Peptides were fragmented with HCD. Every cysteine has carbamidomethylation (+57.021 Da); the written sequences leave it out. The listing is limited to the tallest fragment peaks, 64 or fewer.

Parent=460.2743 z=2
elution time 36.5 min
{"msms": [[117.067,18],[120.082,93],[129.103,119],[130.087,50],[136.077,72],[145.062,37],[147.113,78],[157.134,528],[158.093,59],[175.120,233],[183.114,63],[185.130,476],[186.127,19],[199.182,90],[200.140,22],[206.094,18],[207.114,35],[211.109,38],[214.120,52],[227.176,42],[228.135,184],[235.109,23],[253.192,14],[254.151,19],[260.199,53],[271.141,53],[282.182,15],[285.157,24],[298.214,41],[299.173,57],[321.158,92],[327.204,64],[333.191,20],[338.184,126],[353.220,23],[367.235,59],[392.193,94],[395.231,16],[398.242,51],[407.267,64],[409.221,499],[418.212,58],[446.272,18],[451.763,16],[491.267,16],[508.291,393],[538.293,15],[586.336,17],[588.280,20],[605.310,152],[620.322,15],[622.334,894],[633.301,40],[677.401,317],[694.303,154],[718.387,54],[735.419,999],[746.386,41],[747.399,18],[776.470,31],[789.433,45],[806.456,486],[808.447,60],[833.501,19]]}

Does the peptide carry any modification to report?
No, none to report.

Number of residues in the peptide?
Peptide length = 8 residues.

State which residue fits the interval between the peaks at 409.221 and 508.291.
Observed difference: 99.070. Matching residue: valine (V). Residue mass: 99.068.

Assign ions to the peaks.
imm(Y)	136.077
a2	157.134
y1-NH3	158.093
y1	175.120
b2	185.130
internal NV-CO	186.127
internal LN-CO	200.140
internal AY-CO	207.114
internal NV	214.120
internal LN	228.135
internal AY	235.109
internal NVA	285.157
b3	298.214
internal ALN	299.173
y2-NH3	321.158
internal LNV	327.204
y2	338.184
y3-NH3	392.193
b4-NH3	395.231
internal ALNV	398.242
y3	409.221
precursor-NH3++	451.763
y4-NH3	491.267
y4	508.291
y5-NH3	605.310
y5	622.334
y6-NH3	718.387
y6	735.419
y7-NH3	789.433
y7	806.456

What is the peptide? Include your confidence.
- LALNVAYR: near certain, 99%

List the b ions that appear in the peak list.
b2 and b3.